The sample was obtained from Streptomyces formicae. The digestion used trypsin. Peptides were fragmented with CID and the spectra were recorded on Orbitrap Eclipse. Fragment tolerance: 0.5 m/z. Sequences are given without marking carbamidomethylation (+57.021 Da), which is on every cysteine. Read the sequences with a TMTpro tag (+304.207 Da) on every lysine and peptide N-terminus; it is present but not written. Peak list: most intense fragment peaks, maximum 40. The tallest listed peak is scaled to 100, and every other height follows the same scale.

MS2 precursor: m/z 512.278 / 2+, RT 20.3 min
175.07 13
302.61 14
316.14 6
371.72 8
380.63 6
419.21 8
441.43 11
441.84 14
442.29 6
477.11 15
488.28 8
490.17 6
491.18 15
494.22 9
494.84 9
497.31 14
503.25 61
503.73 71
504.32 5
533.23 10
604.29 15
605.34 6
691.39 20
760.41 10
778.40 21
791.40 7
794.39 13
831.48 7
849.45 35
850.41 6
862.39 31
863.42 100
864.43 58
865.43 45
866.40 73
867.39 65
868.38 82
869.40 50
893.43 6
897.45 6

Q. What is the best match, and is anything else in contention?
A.
1. NNASSAR [near certain]

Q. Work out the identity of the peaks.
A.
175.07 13 y1
302.61 14 ?
316.14 6 y3-NH3
371.72 8 ?
380.63 6 ?
419.21 8 b1
441.43 11 ?
441.84 14 ?
442.29 6 ?
477.11 15 ?
488.28 8 ?
490.17 6 ?
491.18 15 y5
494.22 9 ?
494.84 9 ?
497.31 14 ?
503.25 61 precursor-H2O++
503.73 71 ?
504.32 5 ?
533.23 10 b2
604.29 15 b3
605.34 6 ?
691.39 20 b4
760.41 10 b5-H2O
778.40 21 b5
791.40 7 ?
794.39 13 ?
831.48 7 b6-H2O
849.45 35 b6
850.41 6 b6 iso1
862.39 31 ?
863.42 100 ?
864.43 58 ?
865.43 45 ?
866.40 73 ?
867.39 65 ?
868.38 82 ?
869.40 50 ?
893.43 6 ?
897.45 6 ?

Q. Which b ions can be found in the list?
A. b1, b2, b3, b4, b5 and b6.

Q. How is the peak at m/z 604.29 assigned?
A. The m/z 604.29 peak is b3, meaning the first 3 residues (NNA), charge 1+.

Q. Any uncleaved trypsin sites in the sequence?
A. There are none.

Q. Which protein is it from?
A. D-alanyl-D-alanine carboxypeptidase (KY5_4136c, A0A291QCF1), residues 105 to 111.